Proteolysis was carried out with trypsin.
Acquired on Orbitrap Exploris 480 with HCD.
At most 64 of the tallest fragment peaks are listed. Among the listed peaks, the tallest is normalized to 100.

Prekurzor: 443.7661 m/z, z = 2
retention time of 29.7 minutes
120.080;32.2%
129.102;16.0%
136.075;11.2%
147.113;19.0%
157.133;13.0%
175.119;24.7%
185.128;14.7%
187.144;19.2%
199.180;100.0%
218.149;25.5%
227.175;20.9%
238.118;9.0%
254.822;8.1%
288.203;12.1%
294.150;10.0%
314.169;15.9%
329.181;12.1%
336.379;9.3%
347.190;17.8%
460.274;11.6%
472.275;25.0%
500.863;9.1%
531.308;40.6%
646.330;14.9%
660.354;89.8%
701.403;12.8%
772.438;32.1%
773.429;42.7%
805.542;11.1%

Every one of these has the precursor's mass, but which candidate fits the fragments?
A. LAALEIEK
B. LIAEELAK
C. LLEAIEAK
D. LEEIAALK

C, LLEAIEAK. Compare the matched b and y ions: 3 for A, 6 for B, 8 for C and 2 for D.

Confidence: 0.99
Annotation: [(147.113, "y1 +K"), (218.149, "y2 +A"), (347.190, "y3 +E"), (460.274, "y4 +I"), (531.308, "y5 +A"), (660.354, "y6 +E"), (773.429, "y7 +L"), (227.175, "b2 +LL"), (129.102, "y1-H2O"), (329.181, "y3-H2O"), (199.180, "a2"), (157.133, "internal-AI-CO"), (185.128, "internal-AI"), (314.169, "internal-LEA")]